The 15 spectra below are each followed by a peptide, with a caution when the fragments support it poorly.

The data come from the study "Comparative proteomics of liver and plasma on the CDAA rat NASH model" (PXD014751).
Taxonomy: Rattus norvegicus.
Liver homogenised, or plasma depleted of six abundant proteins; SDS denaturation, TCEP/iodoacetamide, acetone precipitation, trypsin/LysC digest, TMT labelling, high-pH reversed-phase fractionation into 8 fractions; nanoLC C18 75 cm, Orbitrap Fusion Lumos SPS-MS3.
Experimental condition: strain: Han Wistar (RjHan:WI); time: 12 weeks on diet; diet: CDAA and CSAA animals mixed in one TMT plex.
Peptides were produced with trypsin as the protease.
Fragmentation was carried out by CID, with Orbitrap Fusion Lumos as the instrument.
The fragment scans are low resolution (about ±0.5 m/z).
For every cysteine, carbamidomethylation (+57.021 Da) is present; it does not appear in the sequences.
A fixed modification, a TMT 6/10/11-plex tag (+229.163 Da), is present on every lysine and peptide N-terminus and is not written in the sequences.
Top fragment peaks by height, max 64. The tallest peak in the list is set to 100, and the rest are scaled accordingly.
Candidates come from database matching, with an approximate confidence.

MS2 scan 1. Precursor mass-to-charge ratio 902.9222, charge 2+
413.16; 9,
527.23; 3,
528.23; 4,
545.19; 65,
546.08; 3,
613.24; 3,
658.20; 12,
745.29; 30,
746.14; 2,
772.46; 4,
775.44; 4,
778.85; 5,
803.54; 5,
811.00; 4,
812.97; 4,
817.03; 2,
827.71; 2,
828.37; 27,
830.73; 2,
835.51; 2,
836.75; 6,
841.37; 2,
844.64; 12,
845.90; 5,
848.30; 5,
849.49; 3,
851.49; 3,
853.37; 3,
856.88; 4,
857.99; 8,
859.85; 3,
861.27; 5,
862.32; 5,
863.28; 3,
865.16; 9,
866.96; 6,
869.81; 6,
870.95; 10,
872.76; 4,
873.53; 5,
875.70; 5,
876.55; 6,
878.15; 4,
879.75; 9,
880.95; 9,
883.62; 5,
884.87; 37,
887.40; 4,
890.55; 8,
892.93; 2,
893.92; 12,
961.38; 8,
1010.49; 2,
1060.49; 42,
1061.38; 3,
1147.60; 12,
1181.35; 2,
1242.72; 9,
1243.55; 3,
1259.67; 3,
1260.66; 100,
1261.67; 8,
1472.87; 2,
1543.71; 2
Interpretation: EAGSDNGTVSLPDAEN (confidence 90%)
Protein's organism: Rattus norvegicus | Stretches of unproven order: E1-T8, P12-A14, E15-N16
Fragment ions: 1260.66 b(11); 545.19 y(5); 1060.49 b(9); 745.29 y(7); 658.20 y(6); 1147.60 b(10); 893.92 precursor-H2O++; 413.16 b(2)-NH3; 1242.72 b(11)-H2O; 1261.67 b(11) M+1; 961.38 b(8); 775.44 a(6); 528.23 y(5)-NH3; 546.08 y(5) M+1; 527.23 y(5)-H2O; 1061.38 b(9) M+1; 1543.71 b(14); 746.14 y(7) M+1

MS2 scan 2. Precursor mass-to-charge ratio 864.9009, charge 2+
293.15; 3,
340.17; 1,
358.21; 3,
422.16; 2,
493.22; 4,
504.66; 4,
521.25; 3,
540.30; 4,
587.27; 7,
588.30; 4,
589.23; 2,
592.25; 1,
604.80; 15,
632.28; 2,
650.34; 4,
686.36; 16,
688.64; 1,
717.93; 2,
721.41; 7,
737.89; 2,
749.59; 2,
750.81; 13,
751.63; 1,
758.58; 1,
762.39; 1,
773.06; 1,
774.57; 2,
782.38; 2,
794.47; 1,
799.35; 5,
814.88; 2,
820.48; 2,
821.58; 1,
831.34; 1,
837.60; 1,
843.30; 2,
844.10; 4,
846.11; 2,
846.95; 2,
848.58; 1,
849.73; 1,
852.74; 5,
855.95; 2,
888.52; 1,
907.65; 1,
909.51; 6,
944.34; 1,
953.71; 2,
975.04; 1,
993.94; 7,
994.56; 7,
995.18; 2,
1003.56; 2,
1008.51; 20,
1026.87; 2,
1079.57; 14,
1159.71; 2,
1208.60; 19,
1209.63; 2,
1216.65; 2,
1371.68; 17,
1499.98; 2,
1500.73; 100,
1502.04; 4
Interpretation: QCDEFVAEYEPL (confidence 95%)
Protein's organism: Rattus norvegicus | Stretches of unproven order: Q1-F5, Y9-E10, P11-L12
Fragment ions: 1500.73 b(10); 1008.51 b(6); 1208.60 b(8); 1371.68 b(9) or y(11); 1079.57 b(7); 721.41 y(6); 909.51 b(5); 650.34 y(5); 521.25 y(4); 855.95 precursor-H2O++; 1209.63 b(8) M+1

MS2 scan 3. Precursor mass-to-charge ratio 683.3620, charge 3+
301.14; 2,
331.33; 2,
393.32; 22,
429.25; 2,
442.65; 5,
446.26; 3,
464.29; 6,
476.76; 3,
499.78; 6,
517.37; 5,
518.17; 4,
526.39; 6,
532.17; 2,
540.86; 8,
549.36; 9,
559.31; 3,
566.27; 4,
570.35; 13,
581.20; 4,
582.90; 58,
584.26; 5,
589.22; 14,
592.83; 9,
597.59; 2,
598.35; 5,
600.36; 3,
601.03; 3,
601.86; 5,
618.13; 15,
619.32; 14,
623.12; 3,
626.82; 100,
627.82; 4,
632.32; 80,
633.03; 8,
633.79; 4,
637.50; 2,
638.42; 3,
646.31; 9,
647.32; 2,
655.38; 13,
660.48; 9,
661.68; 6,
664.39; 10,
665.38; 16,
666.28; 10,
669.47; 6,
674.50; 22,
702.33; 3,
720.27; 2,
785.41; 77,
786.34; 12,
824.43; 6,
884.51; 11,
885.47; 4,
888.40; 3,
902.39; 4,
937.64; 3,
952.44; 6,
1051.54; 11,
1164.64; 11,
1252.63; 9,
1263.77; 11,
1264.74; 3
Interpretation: VLDEDSYLVPELDGVR (confidence 99%)
Protein's organism: Rattus norvegicus | Stretches of unproven order: V1-S6, P10-E11, G14-V15
Fragment ions: 632.32 b(9)++; 785.41 y(7); 582.90 b(8)++; 393.32 y(7)++; 786.34 y(7) M+1; 1164.64 b(8); 1263.77 b(9); 884.51 y(8); 1051.54 b(7); 885.47 y(8) M+1; 559.31 y(5); 446.26 y(4); 888.40 b(6); 937.64 b(15)++; 1264.74 b(9) M+1; 429.25 y(4)-NH3; 331.33 y(3)

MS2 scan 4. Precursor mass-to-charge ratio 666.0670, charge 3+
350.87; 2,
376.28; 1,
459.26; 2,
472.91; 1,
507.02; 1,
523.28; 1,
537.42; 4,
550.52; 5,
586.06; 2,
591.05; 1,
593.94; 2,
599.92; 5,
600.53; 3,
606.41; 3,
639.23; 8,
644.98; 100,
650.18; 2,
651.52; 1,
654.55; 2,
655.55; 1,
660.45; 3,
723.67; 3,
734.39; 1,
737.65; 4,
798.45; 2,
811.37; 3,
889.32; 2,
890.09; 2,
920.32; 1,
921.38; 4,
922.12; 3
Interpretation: LKPNTSVQFM(+15.99)K (confidence 70%)
Fragment ions: 550.52 b(6)++; 599.92 b(7)++; 737.65 b(9)++; 798.45 y(4)

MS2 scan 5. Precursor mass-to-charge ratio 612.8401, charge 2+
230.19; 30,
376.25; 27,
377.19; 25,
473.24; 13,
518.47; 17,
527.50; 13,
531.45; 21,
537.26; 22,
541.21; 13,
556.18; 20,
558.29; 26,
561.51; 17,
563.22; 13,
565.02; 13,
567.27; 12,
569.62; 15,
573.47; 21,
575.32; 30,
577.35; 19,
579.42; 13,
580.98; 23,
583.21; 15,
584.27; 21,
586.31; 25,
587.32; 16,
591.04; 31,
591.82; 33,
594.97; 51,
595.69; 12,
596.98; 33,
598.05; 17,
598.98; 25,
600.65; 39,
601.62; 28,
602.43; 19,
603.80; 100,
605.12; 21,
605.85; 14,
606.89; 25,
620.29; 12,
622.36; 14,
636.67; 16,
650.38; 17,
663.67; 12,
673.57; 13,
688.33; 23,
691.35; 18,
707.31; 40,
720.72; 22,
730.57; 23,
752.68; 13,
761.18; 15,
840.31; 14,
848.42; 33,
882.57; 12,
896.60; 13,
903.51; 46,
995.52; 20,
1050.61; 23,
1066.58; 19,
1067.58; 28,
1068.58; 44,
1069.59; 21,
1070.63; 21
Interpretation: FCIGPVFR (confidence 99%)
Protein's organism: Rattus norvegicus | Stretches of unproven order: P5-V6
Fragment ions: 603.80 precursor-H2O++; 903.51 b(6); 707.31 b(4); 848.42 y(7); 575.32 y(5); 558.29 y(5)-NH3; 377.19 b(1); 1050.61 b(7); 688.33 y(6); 537.26 b(2); 650.38 b(3); 622.36 a(3)

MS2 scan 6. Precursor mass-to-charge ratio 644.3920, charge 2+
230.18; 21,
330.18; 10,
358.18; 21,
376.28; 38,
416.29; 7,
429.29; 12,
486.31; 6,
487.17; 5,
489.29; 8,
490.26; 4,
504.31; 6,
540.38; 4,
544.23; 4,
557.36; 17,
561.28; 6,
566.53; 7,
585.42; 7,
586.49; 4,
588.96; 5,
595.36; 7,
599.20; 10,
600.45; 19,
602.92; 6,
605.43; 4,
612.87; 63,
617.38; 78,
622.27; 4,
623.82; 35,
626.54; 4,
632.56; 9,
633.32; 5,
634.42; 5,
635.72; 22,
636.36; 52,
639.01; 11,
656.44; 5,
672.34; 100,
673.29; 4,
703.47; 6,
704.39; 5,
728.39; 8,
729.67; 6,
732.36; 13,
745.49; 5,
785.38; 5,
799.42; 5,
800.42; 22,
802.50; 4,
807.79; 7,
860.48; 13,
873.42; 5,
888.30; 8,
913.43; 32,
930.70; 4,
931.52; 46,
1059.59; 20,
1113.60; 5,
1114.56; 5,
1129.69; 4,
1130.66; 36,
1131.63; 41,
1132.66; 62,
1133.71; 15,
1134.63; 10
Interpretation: QQNAQLK (confidence 60%); QQQANLK (confidence 15%)
Fragment ions, assuming the first: 617.38 y(3); 636.36 precursor-NH3++; 376.28 y(1); 635.72 precursor-H2O++; 358.18 b(1); 600.45 b(3) or y(3)-NH3; 330.18 a(1); 599.20 y(3)-H2O; 489.29 y(2); 486.31 b(2); 785.38 y(5)-NH3; 799.42 b(5); 930.70 y(6); 802.50 y(5)

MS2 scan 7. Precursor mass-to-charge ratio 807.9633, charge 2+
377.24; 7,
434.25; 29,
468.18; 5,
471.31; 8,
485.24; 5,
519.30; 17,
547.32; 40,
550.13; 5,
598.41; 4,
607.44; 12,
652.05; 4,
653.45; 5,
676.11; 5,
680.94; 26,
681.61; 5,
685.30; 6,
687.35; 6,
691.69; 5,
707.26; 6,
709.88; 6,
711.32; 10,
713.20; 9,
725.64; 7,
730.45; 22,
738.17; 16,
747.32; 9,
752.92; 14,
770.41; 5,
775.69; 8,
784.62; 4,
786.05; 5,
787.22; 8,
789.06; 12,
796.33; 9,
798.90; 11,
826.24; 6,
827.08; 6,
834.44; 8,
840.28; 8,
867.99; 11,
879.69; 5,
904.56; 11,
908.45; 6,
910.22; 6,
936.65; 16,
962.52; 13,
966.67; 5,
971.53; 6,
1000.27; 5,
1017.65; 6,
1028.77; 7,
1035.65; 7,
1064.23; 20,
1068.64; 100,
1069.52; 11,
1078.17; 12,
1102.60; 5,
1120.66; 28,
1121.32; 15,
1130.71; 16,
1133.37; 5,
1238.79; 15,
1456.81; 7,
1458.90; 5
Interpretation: FGIPMEILPNVR (confidence 99%)
Protein's organism: Rattus norvegicus | Stretches of unproven order: M5-E6, P9-R12
Fragment ions: 1068.64 y(9); 547.32 b(3); 434.25 b(2); 519.30 a(3); 1130.71 b(8); 1238.79 y(11); 798.90 precursor-H2O++; 904.56 b(6); 1069.52 y(9) M+1; 377.24 b(1); 1017.65 b(7); 971.53 y(8); 485.24 y(4); 598.41 y(5)

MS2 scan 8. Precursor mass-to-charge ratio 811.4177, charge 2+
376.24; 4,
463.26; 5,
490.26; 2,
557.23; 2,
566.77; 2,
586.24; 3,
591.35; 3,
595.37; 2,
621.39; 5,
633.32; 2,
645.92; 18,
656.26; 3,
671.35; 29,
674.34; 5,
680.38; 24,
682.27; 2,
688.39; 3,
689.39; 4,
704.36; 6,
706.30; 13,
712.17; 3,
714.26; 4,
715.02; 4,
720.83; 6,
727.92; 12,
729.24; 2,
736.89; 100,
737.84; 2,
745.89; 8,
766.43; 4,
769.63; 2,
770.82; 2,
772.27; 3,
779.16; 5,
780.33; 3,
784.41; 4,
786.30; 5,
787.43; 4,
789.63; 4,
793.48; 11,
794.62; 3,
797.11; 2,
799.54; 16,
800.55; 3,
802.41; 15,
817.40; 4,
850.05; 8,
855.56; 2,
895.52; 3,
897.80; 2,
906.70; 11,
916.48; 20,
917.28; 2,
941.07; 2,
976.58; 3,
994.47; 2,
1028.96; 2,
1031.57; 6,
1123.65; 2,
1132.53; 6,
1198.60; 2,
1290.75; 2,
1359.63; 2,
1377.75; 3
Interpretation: GGCEAIVDTGTSLL (confidence 99%)
Protein's organism: Rattus norvegicus | Stretches of unproven order: G1-E4, G10-T11
Fragment ions: 916.48 b(7); 799.54 b(6)-H2O; 802.41 precursor-H2O++; 706.30 y(7); 1031.57 b(8); 704.36 b(5); 1132.53 b(9); 817.40 b(6); 688.39 y(7)-H2O; 591.35 y(6); 800.55 b(6)-H2O M+1; 1377.75 b(12); 1290.75 b(11); 1359.63 b(12)-H2O; 490.26 y(5); 633.32 b(4)

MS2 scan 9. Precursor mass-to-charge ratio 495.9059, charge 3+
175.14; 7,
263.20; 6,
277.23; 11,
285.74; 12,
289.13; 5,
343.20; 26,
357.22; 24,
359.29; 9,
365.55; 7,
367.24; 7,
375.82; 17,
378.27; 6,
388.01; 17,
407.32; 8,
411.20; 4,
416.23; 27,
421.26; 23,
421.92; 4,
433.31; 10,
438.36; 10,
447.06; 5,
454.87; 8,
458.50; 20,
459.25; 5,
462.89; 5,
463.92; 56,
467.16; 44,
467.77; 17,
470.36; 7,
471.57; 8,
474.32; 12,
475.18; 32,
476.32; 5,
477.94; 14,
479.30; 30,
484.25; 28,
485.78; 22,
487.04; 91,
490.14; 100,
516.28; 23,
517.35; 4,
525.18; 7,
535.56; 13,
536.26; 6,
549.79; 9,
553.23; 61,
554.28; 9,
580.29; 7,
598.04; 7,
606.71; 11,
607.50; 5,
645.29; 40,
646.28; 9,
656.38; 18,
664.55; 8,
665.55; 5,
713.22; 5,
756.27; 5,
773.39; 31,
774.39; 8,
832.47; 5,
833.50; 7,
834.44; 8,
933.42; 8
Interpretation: ADHCQEQNVR (confidence 99%)
Protein's organism: Rattus norvegicus | Stretches of unproven order: A1-D2
Fragment ions: 490.14 precursor-H2O+++; 553.23 b(3); 467.16 y(7)++; 645.29 y(5); 773.39 y(6); 416.23 b(2); 357.22 b(4)++; 516.28 y(4); 421.26 b(5)++; 485.78 b(6)++; 656.38 b(9)++; 535.56 y(8)++; 277.23 b(3)++; 606.71 b(8)++; 646.28 y(5) M+1; 554.28 b(3) M+1; 549.79 b(7)++; 933.42 y(7); 774.39 y(6) M+1; 175.14 y(1); 525.18 a(3); 713.22 b(4); 517.35 y(4) M+1

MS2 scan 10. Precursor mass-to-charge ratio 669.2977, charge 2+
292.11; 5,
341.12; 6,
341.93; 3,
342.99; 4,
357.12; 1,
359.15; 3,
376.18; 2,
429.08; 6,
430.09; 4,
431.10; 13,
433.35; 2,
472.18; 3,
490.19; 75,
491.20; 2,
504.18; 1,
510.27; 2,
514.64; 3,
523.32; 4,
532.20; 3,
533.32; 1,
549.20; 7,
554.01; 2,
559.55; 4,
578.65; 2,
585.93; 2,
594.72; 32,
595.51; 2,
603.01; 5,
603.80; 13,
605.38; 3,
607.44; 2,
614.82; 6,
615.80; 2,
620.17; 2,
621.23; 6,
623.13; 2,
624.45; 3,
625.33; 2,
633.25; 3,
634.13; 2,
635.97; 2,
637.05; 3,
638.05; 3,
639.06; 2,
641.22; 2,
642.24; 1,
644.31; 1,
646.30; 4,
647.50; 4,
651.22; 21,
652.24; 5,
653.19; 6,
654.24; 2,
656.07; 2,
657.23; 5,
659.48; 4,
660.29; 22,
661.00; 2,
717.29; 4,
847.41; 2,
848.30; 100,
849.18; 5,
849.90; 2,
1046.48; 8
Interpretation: ENDEMPTCL (confidence 95%)
Protein's organism: Rattus norvegicus | Stretches of unproven order: N2-E4, P6-T7, C8-L9
Fragment ions: 848.30 b(5); 490.19 y(4); 660.29 precursor-H2O++; 1046.48 b(7); 621.23 y(5); 292.11 y(2); 849.18 b(5) M+1; 717.29 b(4); 359.15 b(1); 472.18 y(4)-H2O; 491.20 y(4) M+1

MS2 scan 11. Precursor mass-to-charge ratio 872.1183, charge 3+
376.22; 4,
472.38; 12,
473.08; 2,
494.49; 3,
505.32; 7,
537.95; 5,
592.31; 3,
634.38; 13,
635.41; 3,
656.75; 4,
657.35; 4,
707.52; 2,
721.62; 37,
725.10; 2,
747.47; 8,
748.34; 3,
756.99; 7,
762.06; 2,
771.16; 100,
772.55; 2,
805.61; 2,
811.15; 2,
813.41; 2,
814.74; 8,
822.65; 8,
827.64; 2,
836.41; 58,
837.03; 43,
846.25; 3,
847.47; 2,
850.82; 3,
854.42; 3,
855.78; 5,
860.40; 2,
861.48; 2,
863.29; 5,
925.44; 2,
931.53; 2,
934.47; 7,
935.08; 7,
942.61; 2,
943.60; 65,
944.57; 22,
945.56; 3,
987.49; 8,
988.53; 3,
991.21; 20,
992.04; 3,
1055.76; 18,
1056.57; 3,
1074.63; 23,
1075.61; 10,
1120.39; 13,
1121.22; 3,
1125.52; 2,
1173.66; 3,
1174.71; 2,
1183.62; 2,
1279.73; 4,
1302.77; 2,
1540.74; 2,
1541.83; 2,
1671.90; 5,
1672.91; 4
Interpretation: AHYEEQPVEEVMPVLEEK (confidence 99%)
Protein's organism: Rattus norvegicus | Stretches of unproven order: A1-Q6, P7-V8, P13-V14
Fragment ions: 771.16 b(11)++; 943.60 y(6); 836.41 b(12)++; 721.62 b(10)++; 1074.63 y(7); 944.57 y(6) M+1; 991.21 b(15)++; 1055.76 b(16)++; 634.38 y(3); 1120.39 b(17)++; 472.38 y(6)++; 1075.61 y(7) M+1; 747.47 y(4); 987.49 b(6); 814.74 y(12)++; 756.99 y(11)-H2O++; 505.32 y(2); 537.95 y(7)++; 1671.90 b(12); 376.22 y(1); 656.75 b(9)++; 1672.91 b(12) M+1; 1173.66 y(8); 592.31 b(8)++; 988.53 b(6) M+1; 494.49 b(6)++; 635.41 y(3) M+1; 748.34 y(4) M+1; 1540.74 b(11); 1174.71 y(8) M+1; 762.06 b(11)-H2O++; 1302.77 y(9); 1541.83 b(11) M+1; 1183.62 b(8)

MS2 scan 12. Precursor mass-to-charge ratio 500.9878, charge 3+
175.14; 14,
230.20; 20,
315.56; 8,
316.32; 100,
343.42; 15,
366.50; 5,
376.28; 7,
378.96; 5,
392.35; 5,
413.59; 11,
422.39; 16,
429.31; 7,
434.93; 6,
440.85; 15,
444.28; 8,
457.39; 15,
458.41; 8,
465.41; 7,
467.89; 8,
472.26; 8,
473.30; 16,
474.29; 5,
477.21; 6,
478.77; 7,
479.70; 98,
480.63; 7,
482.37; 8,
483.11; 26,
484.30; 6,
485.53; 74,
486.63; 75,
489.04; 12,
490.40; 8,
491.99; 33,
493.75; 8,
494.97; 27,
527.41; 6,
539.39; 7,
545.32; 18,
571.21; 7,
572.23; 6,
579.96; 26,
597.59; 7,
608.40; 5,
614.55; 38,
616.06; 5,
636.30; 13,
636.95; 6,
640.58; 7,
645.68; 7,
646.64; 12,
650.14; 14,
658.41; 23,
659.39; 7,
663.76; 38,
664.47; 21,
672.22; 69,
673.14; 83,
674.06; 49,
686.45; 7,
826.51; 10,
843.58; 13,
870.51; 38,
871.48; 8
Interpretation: LTTLPDKVR (confidence 99%)
Protein's organism: Rattus norvegicus | Stretches of unproven order: P5-D6
Fragment ions: 316.32 y(3)++; 614.55 b(7)++; 870.51 b(6); 663.76 b(8)++; 494.97 precursor-H2O+++; 579.96 y(8)++; 658.41 b(4); 545.32 b(3); 422.39 y(5)++; 175.14 y(1); 843.58 y(5); 826.51 y(5)-NH3; 444.28 b(2); 871.48 b(6) M+1; 478.77 y(6)++; 659.39 b(4) M+1; 527.41 b(3)-H2O

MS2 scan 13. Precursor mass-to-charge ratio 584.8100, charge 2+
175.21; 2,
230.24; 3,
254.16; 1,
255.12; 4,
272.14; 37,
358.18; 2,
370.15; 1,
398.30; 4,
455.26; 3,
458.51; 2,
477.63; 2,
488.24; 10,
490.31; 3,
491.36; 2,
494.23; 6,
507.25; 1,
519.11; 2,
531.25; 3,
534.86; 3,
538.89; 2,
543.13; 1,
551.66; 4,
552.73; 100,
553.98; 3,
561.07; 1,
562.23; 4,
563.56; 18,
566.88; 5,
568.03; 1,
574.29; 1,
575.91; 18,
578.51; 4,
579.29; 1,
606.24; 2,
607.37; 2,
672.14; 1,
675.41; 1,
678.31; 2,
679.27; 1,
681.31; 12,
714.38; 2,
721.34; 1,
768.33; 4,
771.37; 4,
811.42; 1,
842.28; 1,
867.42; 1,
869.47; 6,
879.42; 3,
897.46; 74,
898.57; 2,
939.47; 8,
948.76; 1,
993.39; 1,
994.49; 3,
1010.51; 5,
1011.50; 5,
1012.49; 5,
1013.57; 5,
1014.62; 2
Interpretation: PAGPESEPR (confidence 99%)
Protein's organism: Rattus norvegicus | Stretches of unproven order: P1-A2, P4-E5
Fragment ions: 897.46 b(7); 272.14 y(2); 575.91 precursor-H2O++; 681.31 b(5); 488.24 y(4); 869.47 a(7); 768.33 b(6); 771.37 y(7); 255.12 y(2)-NH3; 398.30 b(2); 994.49 b(8); 455.26 b(3); 879.42 b(7)-H2O; 175.21 y(1); 898.57 b(7) M+1

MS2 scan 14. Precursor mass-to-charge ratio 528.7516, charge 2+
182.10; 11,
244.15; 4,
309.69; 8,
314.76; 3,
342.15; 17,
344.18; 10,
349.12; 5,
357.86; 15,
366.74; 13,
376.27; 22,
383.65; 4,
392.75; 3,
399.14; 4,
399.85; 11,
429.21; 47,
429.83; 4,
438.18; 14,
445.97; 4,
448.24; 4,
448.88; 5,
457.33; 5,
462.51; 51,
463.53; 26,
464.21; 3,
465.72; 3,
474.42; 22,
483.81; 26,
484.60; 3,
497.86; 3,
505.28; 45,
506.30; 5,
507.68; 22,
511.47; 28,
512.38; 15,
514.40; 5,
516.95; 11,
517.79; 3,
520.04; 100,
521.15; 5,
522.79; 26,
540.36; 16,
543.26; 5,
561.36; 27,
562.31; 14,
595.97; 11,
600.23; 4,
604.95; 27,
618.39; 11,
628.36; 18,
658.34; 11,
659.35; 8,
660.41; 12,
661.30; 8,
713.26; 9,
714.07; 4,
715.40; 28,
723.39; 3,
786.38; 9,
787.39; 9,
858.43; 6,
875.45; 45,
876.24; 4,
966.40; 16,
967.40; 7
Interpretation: NLGNSCY (confidence 98%)
Stretches of unproven order: none
Fragment ions: 520.04 precursor-H2O++; 429.21 y(3); 875.45 b(6); 715.40 b(5); 628.36 b(4); 342.15 y(2); 182.10 y(1); 344.18 b(1); 713.26 y(6); 858.43 b(6)-NH3; 514.40 b(3); 457.33 b(2); 543.26 y(4); 714.07 y(6) M+1; 600.23 y(5)

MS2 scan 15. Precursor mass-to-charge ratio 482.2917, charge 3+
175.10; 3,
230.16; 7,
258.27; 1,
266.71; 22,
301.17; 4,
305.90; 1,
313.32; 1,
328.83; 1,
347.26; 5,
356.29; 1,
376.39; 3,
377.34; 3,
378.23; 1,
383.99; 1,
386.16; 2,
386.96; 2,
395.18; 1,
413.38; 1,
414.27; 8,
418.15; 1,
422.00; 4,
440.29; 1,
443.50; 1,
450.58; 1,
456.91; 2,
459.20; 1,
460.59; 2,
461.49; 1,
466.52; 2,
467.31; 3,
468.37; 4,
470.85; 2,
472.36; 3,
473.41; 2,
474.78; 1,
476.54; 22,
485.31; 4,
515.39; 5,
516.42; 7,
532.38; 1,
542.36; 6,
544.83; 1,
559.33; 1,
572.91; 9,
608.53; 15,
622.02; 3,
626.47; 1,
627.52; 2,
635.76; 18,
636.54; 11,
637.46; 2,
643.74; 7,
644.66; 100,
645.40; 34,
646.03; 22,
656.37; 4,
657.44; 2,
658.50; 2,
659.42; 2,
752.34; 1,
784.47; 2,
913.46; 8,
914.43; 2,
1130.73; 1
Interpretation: ALAGNQEKR (confidence 99%)
Stretches of unproven order: none
Fragment ions: 266.71 y(2)++; 476.54 precursor-H2O+++; 635.76 b(8)++; 572.91 y(8)++; 414.27 b(2); 913.46 b(7); 516.42 y(7)++; 542.36 b(4); 515.39 y(2)-NH3; 485.31 b(3); 656.37 b(5); 301.17 b(1); 175.10 y(1); 467.31 b(3)-H2O; 657.44 b(5) M+1; 914.43 b(7) M+1; 784.47 b(6)